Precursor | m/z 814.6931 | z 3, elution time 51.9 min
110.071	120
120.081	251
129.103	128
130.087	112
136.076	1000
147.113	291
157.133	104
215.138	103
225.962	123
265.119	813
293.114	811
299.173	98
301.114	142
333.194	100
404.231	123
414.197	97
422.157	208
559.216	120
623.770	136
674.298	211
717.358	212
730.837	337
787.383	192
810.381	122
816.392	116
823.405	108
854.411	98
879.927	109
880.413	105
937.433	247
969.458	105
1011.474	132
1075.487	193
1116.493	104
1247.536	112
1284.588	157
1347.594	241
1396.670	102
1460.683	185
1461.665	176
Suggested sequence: YEEFDNAIITMM[+15.9949]NHPTDAWK
Posterior probability: 60%
Not ruled out: YEEFDNAIITM[+15.9949]MNHPTDAWK [40%]
Measured neutral mass: 2441.057 Da
Annotation under the best match:
110.071  imm H
120.081  imm F
129.103  y1-H2O
130.087  y1-NH3
136.076  imm Y
147.113  y1
215.138  internal IT
265.119  a2
293.114  b2
299.173  internal NAI
301.114  internal DNA
333.194  y2
404.231  y3
414.197  internal DNAI
422.157  b3
623.770  y10^2+
674.298  y11^2+
717.358  y6
730.837  y12^2+
787.383  y13^2+
854.411  y7
879.927  y15^2+
937.433  y16^2+
1075.487  y18^2+
1347.594  y11
1396.670  y12-CH4SO
1460.683  y12

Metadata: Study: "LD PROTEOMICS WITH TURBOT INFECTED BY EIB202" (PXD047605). The sample was prepared from Scophthalmus maximus. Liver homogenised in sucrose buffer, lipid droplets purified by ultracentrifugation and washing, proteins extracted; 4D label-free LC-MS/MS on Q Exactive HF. Peptides were produced with trypsin as the protease. Run on Q Exactive HF, fragmented with HCD.